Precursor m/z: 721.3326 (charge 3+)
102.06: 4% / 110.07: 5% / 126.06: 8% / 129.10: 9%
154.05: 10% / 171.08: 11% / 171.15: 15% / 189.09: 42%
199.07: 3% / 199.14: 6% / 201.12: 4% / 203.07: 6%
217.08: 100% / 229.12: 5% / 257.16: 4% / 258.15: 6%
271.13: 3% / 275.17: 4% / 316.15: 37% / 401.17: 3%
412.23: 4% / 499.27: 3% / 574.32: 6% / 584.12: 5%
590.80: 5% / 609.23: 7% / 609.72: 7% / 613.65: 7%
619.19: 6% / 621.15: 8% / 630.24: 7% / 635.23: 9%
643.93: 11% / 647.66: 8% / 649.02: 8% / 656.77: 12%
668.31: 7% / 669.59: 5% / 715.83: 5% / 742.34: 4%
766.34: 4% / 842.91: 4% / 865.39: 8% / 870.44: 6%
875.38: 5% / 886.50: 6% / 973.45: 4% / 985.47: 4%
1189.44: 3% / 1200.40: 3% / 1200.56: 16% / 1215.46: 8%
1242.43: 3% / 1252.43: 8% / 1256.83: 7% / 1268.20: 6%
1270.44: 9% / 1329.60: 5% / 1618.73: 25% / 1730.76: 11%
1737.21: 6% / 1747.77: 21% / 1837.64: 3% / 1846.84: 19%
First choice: SEVVESTTESQDKENSHQK (prob. 0.99)
Theoretical neutral mass: 2160.9771 Da
Mass error: -0.5 ppm
Intensity explained: 62%
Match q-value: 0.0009
Precursor neutral mass: 2160.976 Da
Order taken from the database: S1-E2, S10-Q11, E14-N15, Q18-K19
Peak annotations: imm(E) 102.06 | imm(H) 110.07 | y(1)-H2O 129.10 | internal VV-CO 171.15 | a(2) 189.09 | b(2)-H2O 199.07 | internal VV 199.14 | internal EV-CO 201.12 | b(2) 217.08 | internal EV 229.12 | y(2)-H2O 257.16 | y(2)-NH3 258.15 | y(2) 275.17 | b(3) 316.15 | y(3) 412.23 | y(4) 499.27 | y(12)++ 715.83 | y(6) 742.34 | y(13)++ 766.34 | y(15)-H2O++ 865.39 | y(7) 870.44 | y(17)++ 973.45 | y(8) 985.47 | y(10) 1200.56 | y(11) 1329.60 | y(14) 1618.73 | y(15)-NH3 1730.76 | y(15) 1747.77 | y(16) 1846.84

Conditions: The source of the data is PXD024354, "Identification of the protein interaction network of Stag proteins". Sample: Homo sapiens. Sample details: strain: HCT116 RAD21-mAID-mClover OsTIR1; material: chromatin-bound protein immunoprecipitate. The digest was prepared with trypsin. The instrument was Q Exactive. Processing: isotope clusters collapsed and converted to charge 1; other peaks left as measured.